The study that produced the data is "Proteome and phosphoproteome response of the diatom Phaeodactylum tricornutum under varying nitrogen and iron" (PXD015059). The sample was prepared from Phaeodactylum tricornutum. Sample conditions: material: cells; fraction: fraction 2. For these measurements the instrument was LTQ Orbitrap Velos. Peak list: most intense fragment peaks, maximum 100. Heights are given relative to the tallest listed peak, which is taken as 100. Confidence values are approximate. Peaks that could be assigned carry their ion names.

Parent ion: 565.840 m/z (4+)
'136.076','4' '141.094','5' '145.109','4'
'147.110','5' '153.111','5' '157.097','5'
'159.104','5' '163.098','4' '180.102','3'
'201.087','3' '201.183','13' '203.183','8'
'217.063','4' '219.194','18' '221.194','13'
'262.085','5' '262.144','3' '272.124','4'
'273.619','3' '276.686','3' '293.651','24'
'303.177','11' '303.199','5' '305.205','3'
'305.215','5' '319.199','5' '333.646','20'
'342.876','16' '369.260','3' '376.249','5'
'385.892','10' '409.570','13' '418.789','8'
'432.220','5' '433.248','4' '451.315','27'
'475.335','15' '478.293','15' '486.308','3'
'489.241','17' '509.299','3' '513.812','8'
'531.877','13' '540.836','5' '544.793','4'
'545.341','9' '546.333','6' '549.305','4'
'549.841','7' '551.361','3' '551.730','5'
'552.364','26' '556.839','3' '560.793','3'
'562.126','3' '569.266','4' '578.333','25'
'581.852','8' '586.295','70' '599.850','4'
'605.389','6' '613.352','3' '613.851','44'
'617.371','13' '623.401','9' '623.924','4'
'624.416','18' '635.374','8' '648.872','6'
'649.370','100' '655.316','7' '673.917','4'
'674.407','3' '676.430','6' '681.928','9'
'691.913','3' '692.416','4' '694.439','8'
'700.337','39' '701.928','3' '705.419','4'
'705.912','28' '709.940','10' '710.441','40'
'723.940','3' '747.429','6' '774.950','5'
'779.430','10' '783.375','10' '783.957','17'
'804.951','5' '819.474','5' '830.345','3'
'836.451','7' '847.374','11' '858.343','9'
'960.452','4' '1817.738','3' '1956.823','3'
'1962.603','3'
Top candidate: no peptide assigned
Neutral mass: 2259.331 Da